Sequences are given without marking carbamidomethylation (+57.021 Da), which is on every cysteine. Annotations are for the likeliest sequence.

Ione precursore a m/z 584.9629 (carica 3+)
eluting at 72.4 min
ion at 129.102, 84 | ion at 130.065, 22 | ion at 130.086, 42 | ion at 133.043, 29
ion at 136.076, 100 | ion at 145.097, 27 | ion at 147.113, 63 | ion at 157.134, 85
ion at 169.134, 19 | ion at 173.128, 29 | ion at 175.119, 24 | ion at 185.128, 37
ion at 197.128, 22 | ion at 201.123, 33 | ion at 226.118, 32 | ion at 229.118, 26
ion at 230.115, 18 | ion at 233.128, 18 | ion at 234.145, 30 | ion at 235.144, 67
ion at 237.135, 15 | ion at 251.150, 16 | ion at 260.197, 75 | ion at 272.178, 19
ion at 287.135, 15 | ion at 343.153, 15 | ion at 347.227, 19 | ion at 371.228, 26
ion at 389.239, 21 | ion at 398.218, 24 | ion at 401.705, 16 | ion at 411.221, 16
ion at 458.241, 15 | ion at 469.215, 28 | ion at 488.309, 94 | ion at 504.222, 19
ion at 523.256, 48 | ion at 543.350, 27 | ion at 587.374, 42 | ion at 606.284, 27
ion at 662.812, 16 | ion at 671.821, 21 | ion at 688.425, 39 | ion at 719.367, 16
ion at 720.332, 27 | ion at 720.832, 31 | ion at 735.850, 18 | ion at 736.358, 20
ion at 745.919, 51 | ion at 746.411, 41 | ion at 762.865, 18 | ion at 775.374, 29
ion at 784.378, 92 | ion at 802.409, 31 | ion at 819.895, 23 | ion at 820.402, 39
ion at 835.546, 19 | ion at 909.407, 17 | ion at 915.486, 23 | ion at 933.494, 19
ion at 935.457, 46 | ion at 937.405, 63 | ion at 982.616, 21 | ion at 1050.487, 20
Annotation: {"129.102": "y1-H2O", "130.086": "y1-NH3", "136.076": "imm Y", "147.113": "y1", "371.228": "b3", "389.239": "y3", "488.309": "y4", "820.402": "y13++", "909.407": "a7", "937.405": "b7", "1050.487": "b8"}
Proposed sequence: LEKHYLDINTVLEK and a calcium ion in place of two protons (+37.947 Da), position not fixed by the fragments
Assignment confidence: 90%
From protein: E3 ubiquitin-protein ligase RNF213 (RNF213, Q63HN8); Location: 3169-3182; Measured neutral mass: 1751.867 Da

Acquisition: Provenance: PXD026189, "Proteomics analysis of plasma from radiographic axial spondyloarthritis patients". The biological material was derived from Homo sapiens. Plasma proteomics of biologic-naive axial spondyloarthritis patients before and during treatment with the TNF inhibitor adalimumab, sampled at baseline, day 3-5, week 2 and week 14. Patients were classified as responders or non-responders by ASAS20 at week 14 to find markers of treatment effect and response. Plasma depleted of six abundant proteins (Hu6 affinity cartridge), short SDS-PAGE migration, single band excised, trypsin digestion, label-free LC-MS/MS on Q Exactive HF. Peptides were produced with trypsin as the protease. Data acquired on Q Exactive HF.